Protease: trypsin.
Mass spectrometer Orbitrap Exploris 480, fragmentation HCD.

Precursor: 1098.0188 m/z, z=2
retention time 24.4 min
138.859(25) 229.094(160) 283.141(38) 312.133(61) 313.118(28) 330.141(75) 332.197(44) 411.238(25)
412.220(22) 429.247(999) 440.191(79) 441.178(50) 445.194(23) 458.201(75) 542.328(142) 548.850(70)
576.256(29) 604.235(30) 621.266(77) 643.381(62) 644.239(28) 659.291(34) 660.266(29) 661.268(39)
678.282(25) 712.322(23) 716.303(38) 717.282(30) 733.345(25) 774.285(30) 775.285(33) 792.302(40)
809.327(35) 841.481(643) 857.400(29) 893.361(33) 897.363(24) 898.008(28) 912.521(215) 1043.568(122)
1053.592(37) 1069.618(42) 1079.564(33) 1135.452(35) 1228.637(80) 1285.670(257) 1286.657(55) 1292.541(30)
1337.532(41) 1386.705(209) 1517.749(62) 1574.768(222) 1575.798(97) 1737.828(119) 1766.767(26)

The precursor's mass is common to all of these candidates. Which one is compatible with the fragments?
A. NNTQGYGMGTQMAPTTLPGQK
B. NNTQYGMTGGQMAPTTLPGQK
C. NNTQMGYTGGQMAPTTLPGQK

Choose B, NNTQYGMTGGQMAPTTLPGQK.

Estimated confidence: 99%
Peak identities: 229.09 b2, 283.14 int. PGQ, 312.13 b3-H2O, 313.12 b3-NH3, 330.14 b3, 332.20 y3, 411.24 y4-H2O, 412.22 y4-NH3, 429.25 y4, 440.19 b4-H2O, 441.18 b4-NH3, 458.20 b4, 542.33 y5, 604.24 b5-NH3, 621.27 b5, 643.38 y6, 660.27 b6-H2O, 661.27 b6-NH3, 678.28 b6, 792.30 b7-NH3, 809.33 b7, 841.48 y8, 893.36 b8-NH3, 912.52 y9, 1043.57 y10, 1135.45 b11-NH3, 1228.64 y12, 1285.67 y13, 1337.53 b13-NH3, 1386.71 y14, 1517.75 y15, 1574.77 y16, 1737.83 y17, 1766.77 b17